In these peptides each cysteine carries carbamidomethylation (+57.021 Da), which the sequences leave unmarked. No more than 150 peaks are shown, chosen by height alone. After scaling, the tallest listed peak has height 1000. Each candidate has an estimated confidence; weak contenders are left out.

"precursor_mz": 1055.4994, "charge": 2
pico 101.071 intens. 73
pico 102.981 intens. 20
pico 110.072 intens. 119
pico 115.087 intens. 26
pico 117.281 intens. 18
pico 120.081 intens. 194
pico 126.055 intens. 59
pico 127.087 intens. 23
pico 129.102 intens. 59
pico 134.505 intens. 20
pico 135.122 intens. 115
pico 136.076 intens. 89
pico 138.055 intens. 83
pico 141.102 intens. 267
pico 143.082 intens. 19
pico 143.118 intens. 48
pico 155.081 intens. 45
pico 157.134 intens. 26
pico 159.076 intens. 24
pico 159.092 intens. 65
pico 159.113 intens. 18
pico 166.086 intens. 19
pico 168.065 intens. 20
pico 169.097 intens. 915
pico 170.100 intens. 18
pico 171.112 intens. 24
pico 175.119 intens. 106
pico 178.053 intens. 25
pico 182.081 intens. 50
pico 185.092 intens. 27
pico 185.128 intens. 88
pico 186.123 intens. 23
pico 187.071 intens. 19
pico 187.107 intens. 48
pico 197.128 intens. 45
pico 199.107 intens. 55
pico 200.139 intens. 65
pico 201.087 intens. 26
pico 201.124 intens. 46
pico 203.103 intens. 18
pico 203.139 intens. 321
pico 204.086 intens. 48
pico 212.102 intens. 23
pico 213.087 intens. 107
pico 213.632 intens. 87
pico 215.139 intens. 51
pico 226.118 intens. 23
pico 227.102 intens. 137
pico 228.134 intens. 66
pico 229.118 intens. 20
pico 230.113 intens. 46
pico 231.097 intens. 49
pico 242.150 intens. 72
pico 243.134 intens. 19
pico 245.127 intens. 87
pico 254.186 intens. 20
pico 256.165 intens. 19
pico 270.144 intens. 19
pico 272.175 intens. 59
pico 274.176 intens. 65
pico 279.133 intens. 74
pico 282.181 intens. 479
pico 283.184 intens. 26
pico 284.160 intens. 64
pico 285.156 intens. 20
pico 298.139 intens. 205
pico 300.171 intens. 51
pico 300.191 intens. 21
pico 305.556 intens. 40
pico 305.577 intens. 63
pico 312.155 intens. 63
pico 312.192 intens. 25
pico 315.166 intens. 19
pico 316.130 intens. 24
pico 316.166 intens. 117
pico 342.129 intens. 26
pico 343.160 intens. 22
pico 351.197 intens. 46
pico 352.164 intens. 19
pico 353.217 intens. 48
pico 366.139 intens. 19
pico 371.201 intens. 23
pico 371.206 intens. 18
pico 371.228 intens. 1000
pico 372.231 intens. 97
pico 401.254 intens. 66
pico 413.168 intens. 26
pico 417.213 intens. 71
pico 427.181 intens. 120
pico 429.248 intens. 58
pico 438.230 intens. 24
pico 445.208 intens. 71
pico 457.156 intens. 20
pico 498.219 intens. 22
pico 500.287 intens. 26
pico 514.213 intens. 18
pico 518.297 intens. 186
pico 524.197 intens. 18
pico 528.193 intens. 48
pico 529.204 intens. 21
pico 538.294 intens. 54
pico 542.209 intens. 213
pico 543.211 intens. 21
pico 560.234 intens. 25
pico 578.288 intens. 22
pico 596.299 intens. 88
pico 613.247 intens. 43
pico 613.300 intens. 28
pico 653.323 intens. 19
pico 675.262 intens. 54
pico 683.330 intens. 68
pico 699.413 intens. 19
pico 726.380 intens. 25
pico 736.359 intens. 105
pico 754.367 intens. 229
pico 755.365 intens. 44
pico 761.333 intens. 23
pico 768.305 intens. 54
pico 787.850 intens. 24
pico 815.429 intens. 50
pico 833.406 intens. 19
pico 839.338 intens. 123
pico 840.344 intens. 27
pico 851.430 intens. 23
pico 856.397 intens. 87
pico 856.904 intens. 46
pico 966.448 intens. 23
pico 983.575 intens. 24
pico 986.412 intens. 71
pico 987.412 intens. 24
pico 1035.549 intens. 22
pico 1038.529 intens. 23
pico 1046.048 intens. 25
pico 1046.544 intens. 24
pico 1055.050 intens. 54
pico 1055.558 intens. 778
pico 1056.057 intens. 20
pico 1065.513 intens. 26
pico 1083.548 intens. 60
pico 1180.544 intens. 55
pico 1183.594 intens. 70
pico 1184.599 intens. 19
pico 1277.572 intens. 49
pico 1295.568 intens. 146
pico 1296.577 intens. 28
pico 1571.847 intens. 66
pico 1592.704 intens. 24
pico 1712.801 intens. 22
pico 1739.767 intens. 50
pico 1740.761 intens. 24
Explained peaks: 203.139 = y2, 274.176 = y3, 371.228 = y4, 518.297 = y5, 815.429 = y8, 351.197 = b3, 438.230 = b4, 596.299 = b6, 683.330 = b7, 754.367 = b8, 966.448 = b10, 1065.513 = b11, 1180.544 = b12, 1295.568 = b13, 761.333 = b15(2+), 1592.704 = b16, 1739.767 = b17, 185.128 = y2-H2O, 256.165 = y3-H2O, 353.217 = y4-H2O, 578.288 = b6-H2O, 736.359 = b8-H2O, 833.406 = b9-H2O, 787.850 = b16-H2O(2+), 212.102 = int(ASA-H2O), 230.113 = int(ASA), 282.181 = int(PAL), 298.139 = int(PEA), 312.155 = int(PDV), 316.166 = int(AFP), 342.129 = int(DPE), 413.168 = int(DPEA), 427.181 = int(PDVD), 429.248 = int(FPAL), 445.208 = int(PEAF), 457.156 = int(DDPE), 542.209 = int(PDVDD), 613.300 = int(PEAFPA), 120.081 = immonium F, 283.184 = int(PAL) M+1, 372.231 = y4 M+1, 543.211 = int(PDVDD) M+1, 755.365 = b8 M+1, 1296.577 = b13 M+1, 1740.761 = b17 M+1
First choice: TDK(+6.02)SSASAPDVDDPEAFPALA
Probability correct: 0.99
PTMs: a heavy SILAC label on K3
Precursor error: -0.1 ppm
Explained intensity: 42%
Bonds covered: 14 of 20
From protein: SERPINE1 mRNA-binding protein 1 (Serbp1, Q9CY58)
Protein positions: 387-407
Measured neutral mass: 2108.984 Da

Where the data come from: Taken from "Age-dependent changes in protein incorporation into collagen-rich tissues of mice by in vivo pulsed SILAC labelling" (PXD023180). Source organism: Mus musculus. Experimental condition: treatment: pulsed SILAC heavy lysine diet. Proteolysis: trypsin. Fragmentation by HCD.